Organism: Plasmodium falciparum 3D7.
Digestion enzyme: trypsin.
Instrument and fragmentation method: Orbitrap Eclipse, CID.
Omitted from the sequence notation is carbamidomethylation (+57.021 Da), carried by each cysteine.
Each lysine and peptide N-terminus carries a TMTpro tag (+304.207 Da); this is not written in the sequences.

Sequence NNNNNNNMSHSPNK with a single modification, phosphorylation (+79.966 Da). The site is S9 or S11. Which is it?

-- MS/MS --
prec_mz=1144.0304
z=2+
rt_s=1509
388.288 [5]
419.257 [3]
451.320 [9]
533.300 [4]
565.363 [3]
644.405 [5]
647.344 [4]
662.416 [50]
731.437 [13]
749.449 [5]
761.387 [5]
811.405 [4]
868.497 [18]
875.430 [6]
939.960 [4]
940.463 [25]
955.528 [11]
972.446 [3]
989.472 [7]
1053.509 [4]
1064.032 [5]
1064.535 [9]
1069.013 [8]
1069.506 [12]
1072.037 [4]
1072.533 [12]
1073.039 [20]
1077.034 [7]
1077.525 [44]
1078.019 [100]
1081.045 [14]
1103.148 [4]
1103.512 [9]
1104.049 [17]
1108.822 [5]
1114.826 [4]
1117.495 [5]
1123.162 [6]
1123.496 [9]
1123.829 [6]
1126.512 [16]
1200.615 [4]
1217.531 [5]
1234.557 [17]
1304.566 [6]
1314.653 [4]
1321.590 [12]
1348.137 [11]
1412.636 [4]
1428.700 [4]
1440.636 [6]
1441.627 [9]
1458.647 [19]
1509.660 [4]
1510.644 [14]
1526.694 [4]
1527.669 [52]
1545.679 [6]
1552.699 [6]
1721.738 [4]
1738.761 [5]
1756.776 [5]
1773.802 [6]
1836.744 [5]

The position is S11, as in NNNNNNNMSHS(ph)PNK. b9+ at 1321.590 and b10+ at 1458.647 can be explained by S11 but not by S9.

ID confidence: confident
Interpreted peaks: [(451.320, "y1+"), (565.363, "y2+"), (662.416, "y3+"), (1053.509, "y6+"), (1412.636, "y9+"), (419.257, "b1+"), (533.300, "b2+"), (647.344, "b3+"), (761.387, "b4+"), (875.430, "b5+"), (989.472, "b6+"), (1103.512, "b7+"), (1234.557, "b8+"), (1321.590, "b9+"), (1458.647, "b10+"), (1836.744, "b13+"), (644.405, "y3-H2O+"), (731.437, "y4-H3PO4+"), (811.405, "y4-H2O+"), (868.497, "y5-H3PO4+"), (955.528, "y6-H3PO4+"), (1200.615, "y8-H3PO4+"), (1314.653, "y9-H3PO4+"), (1428.700, "y10-H3PO4+"), (1509.660, "y10-NH3+"), (972.446, "b6-NH3+"), (1217.531, "b8-NH3+"), (1304.566, "b9-NH3+"), (1440.636, "b10-H2O+"), (1441.627, "b10-NH3+"), (1527.669, "b11-H3PO4+"), (1738.761, "b13-H3PO4+")]